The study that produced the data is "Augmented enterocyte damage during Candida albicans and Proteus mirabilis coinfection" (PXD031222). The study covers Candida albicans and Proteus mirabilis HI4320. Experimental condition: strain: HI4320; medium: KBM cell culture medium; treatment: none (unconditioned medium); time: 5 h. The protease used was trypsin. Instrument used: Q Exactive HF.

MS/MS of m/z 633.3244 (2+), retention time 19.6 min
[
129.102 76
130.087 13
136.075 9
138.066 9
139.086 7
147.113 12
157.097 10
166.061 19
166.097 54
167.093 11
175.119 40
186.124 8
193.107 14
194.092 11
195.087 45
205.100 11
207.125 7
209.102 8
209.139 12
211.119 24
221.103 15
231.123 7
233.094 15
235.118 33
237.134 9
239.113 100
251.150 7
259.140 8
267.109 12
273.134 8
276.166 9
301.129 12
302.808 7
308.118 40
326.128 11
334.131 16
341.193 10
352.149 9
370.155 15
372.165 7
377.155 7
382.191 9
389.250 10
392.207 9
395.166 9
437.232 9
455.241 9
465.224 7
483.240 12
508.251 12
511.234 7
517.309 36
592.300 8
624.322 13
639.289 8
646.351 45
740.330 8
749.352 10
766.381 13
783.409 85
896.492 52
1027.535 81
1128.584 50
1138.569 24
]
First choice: HTMIHEQITR - 0.99
Elemental formula: C53H88N18O16S | Calculated monoisotopic mass: 1264.6346 Da | Error: -0.3 ppm | Matched intensity: 56% | Bond coverage: 9 of 9 | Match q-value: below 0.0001 | From protein: Citrate synthase (gltA, B4ESQ4) | Protein positions: 110-119 | Organism: Proteus mirabilis | Order not shown by the fragments: none
Annotation:
- 175.119: y1
- 205.100: internal-TM-CO
- 211.119: a2
- 221.103: b2-H2O
- 233.094: internal-TM
- 239.113: b2
- 251.150: internal-IH
- 259.140: y2-NH3
- 267.109: internal-HE
- 276.166: y2
- 370.155: b3
- 377.155: internal-HEQ-H2O
- 382.191: internal-MIH
- 389.250: y3
- 392.207: y6^2+
- 395.166: internal-HEQ
- 455.241: a4
- 465.224: b4-H2O
- 483.240: b4
- 508.251: internal-IHEQ
- 511.234: internal-MIHE
- 517.309: y4
- 624.322: parent-H2O^2+
- 646.351: y5
- 766.381: y6-NH3
- 783.409: y6
- 896.492: y7
- 1027.535: y8
- 1128.584: y9